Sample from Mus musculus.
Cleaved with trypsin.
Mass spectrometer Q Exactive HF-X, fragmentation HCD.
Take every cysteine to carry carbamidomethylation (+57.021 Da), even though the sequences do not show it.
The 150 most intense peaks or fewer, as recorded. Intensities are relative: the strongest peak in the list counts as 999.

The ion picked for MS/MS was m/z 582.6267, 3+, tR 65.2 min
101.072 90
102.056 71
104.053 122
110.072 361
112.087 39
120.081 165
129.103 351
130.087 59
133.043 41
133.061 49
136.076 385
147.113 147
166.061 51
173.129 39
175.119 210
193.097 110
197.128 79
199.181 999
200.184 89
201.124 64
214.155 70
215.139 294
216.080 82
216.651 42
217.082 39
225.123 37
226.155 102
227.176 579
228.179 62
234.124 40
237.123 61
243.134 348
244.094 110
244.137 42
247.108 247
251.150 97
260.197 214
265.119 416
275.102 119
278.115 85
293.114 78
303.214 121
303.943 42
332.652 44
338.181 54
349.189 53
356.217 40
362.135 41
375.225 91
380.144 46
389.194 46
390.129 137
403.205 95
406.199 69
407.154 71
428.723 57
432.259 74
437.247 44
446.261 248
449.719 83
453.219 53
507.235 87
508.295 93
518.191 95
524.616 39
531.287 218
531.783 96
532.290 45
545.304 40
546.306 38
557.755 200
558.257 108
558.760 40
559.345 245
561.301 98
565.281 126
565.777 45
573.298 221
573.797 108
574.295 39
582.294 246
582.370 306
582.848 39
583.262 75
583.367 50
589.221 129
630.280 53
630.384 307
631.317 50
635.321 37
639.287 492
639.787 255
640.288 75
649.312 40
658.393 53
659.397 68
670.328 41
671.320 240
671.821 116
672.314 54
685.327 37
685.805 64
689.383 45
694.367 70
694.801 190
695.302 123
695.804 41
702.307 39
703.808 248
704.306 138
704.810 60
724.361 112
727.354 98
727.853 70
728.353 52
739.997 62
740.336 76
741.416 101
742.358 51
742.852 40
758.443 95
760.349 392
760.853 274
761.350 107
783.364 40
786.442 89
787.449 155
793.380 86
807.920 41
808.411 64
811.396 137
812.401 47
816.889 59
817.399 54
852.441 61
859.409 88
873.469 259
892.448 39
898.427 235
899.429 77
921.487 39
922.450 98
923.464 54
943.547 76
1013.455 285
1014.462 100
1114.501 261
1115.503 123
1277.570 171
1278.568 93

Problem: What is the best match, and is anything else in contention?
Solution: LLLEYTDSSYEEKR (confidence 99%)

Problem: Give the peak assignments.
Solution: 199.18 (a2); 227.18 (b2); 639.29 (y10 2+); 760.35 (y12 2+); 136.08 (Y immonium); 1013.46 (y8); 760.85 (y12 2+ M+1); 1114.50 (y9); 639.79 (y10 2+ M+1); 703.81 (y11 2+); 898.43 (y7); 175.12 (y1); 557.76 (y9 2+); 694.80 (y11-H2O 2+); 1277.57 (y10); 704.31 (y11 2+ M+1); 811.40 (y6); 1115.50 (y9 M+1); 695.30 (y11-H2O 2+ M+1); 303.21 (y2); 724.36 (y5); 558.26 (y9 2+ M+1); 761.35 (y12 2+ M+2); 1014.46 (y8 M+1); 561.30 (y4); 1278.57 (y10 M+1); 200.18 (a2 M+1); 507.24 (y8 2+); 793.38 (y6-H2O); 449.72 (y7 2+); 899.43 (y7 M+1); 640.29 (y10 2+ M+2); 432.26 (y3); 102.06 (E immonium); 406.20 (y6 2+); 228.18 (b2 M+1); 704.81 (y11 2+ M+2); 816.89 (y13 2+); 630.28 (y10-H2O 2+); 812.40 (y6 M+1); 380.14 (internal-YTD); 695.80 (y11-H2O 2+ M+2); 362.14 (internal-YTD-H2O); 558.76 (y9 2+ M+2); 356.22 (internal-LLE); 112.09 (R-NH3 immonium)
Probable co-eluting peptide: EYDQALADLK (2+), giving 147.11 (y1); 260.20 (y2); 293.11 (b2); 375.23 (y3); 446.26 (y4); 559.35 (y5); 630.38 (y6); 758.44 (y7); 873.47 (y8)